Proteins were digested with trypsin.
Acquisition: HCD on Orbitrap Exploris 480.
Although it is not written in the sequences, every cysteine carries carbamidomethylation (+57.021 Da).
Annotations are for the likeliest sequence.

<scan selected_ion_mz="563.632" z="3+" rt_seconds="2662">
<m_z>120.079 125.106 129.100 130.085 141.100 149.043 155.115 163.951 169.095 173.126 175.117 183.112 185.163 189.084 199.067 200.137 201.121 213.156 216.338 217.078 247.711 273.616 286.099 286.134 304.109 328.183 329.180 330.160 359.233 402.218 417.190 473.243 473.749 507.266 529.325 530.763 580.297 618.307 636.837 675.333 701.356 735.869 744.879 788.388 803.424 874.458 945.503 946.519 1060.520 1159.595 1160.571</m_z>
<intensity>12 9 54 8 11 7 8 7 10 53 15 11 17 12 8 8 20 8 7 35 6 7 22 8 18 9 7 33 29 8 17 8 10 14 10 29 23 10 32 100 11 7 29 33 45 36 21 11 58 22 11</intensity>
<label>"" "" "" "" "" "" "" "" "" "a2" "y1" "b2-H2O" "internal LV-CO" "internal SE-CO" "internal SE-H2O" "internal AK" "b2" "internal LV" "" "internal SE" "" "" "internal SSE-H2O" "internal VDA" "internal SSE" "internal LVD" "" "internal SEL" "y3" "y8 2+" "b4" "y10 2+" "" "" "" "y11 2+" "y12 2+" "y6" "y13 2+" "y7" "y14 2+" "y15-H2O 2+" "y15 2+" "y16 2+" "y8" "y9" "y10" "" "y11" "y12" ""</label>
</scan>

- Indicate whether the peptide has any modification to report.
  No modifications to list.

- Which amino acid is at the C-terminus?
  The residue is arginine (R).

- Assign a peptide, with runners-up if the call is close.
  LSSELVDAAKGSGDAIR
Match confidence: 0.99
Other possibilities: none

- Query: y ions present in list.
  y1, y3, y6, y7, y8, y9, y10, y11, y12, y13, y14, y15 and y16.